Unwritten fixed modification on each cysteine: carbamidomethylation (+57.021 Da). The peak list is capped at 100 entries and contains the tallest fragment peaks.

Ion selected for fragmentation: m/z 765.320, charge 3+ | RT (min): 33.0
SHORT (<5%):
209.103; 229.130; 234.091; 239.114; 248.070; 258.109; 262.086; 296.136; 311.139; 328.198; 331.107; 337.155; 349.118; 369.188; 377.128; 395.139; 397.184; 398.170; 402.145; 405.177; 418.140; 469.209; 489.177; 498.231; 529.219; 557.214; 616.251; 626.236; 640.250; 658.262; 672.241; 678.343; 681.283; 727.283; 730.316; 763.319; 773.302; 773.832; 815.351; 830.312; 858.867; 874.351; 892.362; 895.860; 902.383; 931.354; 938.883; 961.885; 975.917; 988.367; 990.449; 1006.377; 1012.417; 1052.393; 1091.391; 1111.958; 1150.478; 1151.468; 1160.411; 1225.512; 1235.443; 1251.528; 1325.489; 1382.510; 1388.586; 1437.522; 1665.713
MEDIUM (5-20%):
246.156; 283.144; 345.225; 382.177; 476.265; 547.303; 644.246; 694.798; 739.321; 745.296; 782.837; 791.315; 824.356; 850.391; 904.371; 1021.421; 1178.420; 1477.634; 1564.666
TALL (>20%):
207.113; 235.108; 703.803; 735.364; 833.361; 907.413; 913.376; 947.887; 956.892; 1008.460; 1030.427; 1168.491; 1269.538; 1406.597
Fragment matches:
| m/z | ion |
|---|---|
| 246.156 | y2+ +AR |
| 345.225 | y3+ +V |
| 476.265 | y4+ +M |
| 547.303 | y5+ +A |
| 678.343 | y6+ +M |
| 735.364 | y7+ +G |
| 850.391 | y8+ +D |
| 907.413 | y9+ +G |
| 1008.460 | y10+ +T |
| 1168.491 | y11+ +C |
| 1269.538 | y12+ +T |
| 1406.597 | y13+ +H |
| 703.803 | y13++ |
| 1477.634 | y14+ +A |
| 739.321 | y14++ |
| 1564.666 | y15+ +S |
| 782.837 | y15++ |
| 1665.713 | y16+ +T |
| 833.361 | y16++ |
| 913.376 | y17++ +C |
| 956.892 | y18++ +S |
| 1030.427 | y19++ +F |
| 1111.958 | y20++ +Y |
| 235.108 | b2+ +AY |
| 382.177 | b3+ +F |
| 469.209 | b4+ +S |
| 229.130 | y2-NH3+ |
| 328.198 | y3-NH3+ |
| 990.449 | y10-H2O+ |
| 1150.478 | y11-H2O+ |
| 1151.468 | y11-NH3+ |
| 1251.528 | y12-H2O+ |
| 1388.586 | y13-H2O+ |
| 694.798 | y13-H2O++ |
| 730.316 | y14-H2O++ |
| 773.832 | y15-H2O++ |
| 824.356 | y16-H2O++ |
| 904.371 | y17-H2O++ |
| 947.887 | y18-H2O++ |
| 1021.421 | y19-H2O++ |
| 207.113 | a2+ |
| 209.103 | int AH |
| 234.091 | int CT-CO |
| 239.114 | int HT |
| 248.070 | int SC |
| 262.086 | int CT |
| 283.144 | int YF-CO |
| 296.136 | int SAH |
| 311.139 | int YF |
| 331.107 | int SCT-H2O |
| 349.118 | int SCT |
| 377.128 | int FSC-H2O |
| 395.139 | int FSC |
| 397.184 | int TSAH |
| 398.170 | int YFS |
Suggested sequence: AYFSCTSAHTCTGDGMAMVAR [99%]
PTMs: only the fixed ones
Calculated monoisotopic mass: 2292.9384 Da
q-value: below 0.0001
Organism: Chaetomium thermophilum
Observed mass: 2292.938 Da
Residues the ladder does not order: A20-R21

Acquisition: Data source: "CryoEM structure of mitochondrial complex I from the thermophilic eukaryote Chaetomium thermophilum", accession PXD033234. Origin (species): Thermochaetoides thermophila. Mitochondrial complex I was purified from the thermophilic fungus Chaetomium thermophilum for a cryo-EM structure study. A single proteomic run checks the protein composition of the purified complex. Sample conditions: material: purified mitochondrial complex I. Protease: trypsin. Which instrument and fragmentation? Orbitrap Fusion Lumos and HCD.